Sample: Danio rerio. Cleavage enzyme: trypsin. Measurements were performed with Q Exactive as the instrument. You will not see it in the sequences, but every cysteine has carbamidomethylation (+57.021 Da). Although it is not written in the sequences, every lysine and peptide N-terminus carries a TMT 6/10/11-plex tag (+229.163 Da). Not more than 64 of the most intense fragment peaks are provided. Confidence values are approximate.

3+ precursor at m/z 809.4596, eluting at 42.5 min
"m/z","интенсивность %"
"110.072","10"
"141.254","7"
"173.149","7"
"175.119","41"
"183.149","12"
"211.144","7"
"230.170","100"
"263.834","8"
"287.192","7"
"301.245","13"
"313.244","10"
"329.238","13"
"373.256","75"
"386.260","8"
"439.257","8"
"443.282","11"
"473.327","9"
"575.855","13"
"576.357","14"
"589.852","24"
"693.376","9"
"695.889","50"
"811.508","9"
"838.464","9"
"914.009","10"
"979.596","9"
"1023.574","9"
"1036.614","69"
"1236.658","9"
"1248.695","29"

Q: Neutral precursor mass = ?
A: From (m/z − 1.00728) × 3 we get 2425.357 Da.

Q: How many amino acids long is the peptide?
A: Residues: 18.

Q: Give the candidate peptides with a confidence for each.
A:
1. VNYSQKPDGPAPIIDVVR - 99%

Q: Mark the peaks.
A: 175.119: y1, 373.256: y3, 811.508: y7, 979.596: y9, 1036.614: y10, 1248.695: y12, 329.238: b1, 443.282: b2, 693.376: b4, 589.852: b6(2+), 695.889: b8(2+), 301.245: a1, 183.149: int(PI-28), 211.144: int(PI), 439.257: int(PIID), 230.170: tag ion

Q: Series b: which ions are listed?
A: b1, b2, b4, b6 and b8.

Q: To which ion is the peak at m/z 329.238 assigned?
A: The ion at m/z 329.238 is b1, corresponding to the first residue (V), charge 1+.

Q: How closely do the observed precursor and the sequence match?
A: Using the theoretical m/z of 809.4651, one obtains an error of -6.8 ppm.

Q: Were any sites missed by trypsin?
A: Count: 0.